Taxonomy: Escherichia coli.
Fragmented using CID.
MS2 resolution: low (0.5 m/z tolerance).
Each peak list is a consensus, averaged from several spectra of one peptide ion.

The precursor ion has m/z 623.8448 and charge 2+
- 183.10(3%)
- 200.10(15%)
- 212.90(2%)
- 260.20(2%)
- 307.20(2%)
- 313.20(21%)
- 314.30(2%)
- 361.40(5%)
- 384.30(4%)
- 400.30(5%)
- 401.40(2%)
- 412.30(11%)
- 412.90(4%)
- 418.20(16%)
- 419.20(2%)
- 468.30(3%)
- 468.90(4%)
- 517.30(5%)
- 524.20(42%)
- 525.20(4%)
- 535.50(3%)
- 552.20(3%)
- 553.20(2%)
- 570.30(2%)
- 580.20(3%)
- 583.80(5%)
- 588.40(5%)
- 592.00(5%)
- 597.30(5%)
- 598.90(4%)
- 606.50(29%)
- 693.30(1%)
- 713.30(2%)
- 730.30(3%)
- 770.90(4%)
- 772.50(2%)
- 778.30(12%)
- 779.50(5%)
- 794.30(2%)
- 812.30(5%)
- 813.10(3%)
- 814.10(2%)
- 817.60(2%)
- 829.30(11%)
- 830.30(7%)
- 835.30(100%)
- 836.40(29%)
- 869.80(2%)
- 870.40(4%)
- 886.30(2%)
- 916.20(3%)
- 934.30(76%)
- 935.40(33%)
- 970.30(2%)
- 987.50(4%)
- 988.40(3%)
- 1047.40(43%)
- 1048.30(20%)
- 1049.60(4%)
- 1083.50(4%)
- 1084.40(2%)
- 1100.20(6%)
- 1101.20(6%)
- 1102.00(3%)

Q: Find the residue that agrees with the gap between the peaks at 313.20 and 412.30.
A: Gap: 99.10 | Match: valine (V) | Residue mass: 99.07

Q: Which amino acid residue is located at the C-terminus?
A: K, that is, lysine.

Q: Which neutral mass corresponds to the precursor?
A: (m/z − 1.00728) × 2 = 1245.675 Da.

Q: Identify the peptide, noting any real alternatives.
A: AQIVGM(ox)NVGTLK (prob. 99%)

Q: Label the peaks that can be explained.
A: y8 = 835.30; y9 = 934.30; y10 = 1047.40; y10^2+ = 524.20; y9 isotope = 935.40; y8 isotope = 836.40; b3 = 313.20; y10 isotope = 1048.30; y4 = 418.20; b2 = 200.10; y7 = 778.30; b4 = 412.30; b8 = 829.30; y4-18 = 400.30; b8-17 = 812.30; y5 = 517.30; a4 = 384.30; b10 = 987.50; b11-17 = 1083.50; b7 = 730.30; b2-17 = 183.10; y4 isotope = 419.20; b10-17 = 970.30; b7-17 = 713.30; b11-17 isotope = 1084.40; y4-18 isotope = 401.40; y2 = 260.20; b9 = 886.30

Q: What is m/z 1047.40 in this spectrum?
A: Ion y10 is the peak at m/z 1047.40: the last 10 residues (IVGMNVGTLK), charge 1+.

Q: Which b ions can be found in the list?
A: b2, b3, b4, b7, b8, b9 and b10.

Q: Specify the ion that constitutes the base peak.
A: m/z: 835.30 | Ion: y8 | Description: the last 8 residues (GMNVGTLK), charge 1+

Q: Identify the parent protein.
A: Soluble pyridine nucleotide transhydrogenase (sthA, P27306), residues 386 to 397.